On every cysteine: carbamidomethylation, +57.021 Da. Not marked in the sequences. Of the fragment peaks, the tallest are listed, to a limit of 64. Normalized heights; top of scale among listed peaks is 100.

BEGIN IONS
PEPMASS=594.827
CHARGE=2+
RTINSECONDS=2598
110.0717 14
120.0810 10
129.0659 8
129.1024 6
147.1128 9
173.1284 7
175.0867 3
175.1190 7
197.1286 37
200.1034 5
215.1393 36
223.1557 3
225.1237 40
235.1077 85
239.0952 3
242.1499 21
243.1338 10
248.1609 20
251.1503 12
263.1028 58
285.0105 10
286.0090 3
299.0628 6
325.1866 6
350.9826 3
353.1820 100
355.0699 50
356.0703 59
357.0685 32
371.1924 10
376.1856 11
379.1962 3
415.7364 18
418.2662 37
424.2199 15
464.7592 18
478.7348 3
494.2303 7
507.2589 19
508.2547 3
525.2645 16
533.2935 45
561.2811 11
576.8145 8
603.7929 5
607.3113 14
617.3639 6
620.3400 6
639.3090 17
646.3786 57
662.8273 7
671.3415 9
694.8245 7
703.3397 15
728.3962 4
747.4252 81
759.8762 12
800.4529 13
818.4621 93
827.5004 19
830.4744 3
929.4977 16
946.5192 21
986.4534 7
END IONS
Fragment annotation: y1 at 147.11, y2 at 248.16, y4 at 418.27, y5 at 533.29, y6 at 646.38, y7 at 747.43, y8 at 818.46, y9 at 946.52, b2 at 243.13, b3 at 371.19, y1-18 at 129.10, y8-18 at 800.45, y9-17 at 929.50, y9-18^2 at 464.76, b2-18 at 225.12, b3-18 at 353.18, b4-18 at 424.22, b5-18 at 525.26, a2 at 215.14, internal QA at 200.10, internal LQ at 242.15
Proposed peptide: ELQATLDGLTK
Match confidence: 99%
Lower-ranked matches: n/a
Mods: none | Elemental formula: C51H89N13O19 | Theoretical neutral mass: 1187.6398 Da | Intensity explained: 51% | Backbone bonds with an ion: 8 of 10 | From protein: Cyclin-dependent kinase 2-interacting protein (CINP, Q9BW66) | Organism: Homo sapiens

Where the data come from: The material is from Homo sapiens. Frag. method: HCD.